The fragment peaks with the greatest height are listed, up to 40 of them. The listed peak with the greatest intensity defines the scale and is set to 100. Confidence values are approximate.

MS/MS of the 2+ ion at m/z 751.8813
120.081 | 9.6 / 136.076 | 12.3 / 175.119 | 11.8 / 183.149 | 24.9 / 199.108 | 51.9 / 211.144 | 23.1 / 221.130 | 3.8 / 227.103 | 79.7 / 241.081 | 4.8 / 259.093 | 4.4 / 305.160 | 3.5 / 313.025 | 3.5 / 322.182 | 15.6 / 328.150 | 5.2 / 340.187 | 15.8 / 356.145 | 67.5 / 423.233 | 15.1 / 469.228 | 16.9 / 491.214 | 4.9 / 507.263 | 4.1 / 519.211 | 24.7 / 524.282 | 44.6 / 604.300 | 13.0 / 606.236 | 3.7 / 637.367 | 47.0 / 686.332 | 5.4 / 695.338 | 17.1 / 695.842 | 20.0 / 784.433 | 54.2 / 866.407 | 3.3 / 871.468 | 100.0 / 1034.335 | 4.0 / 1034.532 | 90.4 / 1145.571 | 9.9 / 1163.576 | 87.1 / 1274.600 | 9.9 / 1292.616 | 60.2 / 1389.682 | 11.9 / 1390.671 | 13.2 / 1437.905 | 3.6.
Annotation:
120.081  imm(F)
136.076  imm(Y)
175.119  y1
183.149  a2
199.108  PE-CO internal
211.144  b2
227.103  PE internal
241.081  EE-H2O internal
259.093  EE internal
305.160  y2-NH3
340.187  b3
356.145  PEE internal
423.233  y3
469.228  b4
507.263  y4-NH3
519.211  PEEY internal
524.282  y4
606.236  PEEYS internal
637.367  y5
686.332  y11-H2O++
695.338  y11++
695.842  y11++ isotope
784.433  y6
871.468  y7
1034.532  y8
1145.571  y9-H2O
1163.576  y9
1274.600  y10-H2O
1292.616  y10
1389.682  y11
Best hit: LPEEYSFLTTFR
Est. probability: 99%
Calculated monoisotopic mass: 1501.7453 Da | Intensity explained: 93% | Cleavages seen: 10 of 11 | Precursor neutral mass: 1501.748 Da | Order not shown by the fragments: T10-F11

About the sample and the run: The specimen is from Homo sapiens. Acquired with HCD fragmentation.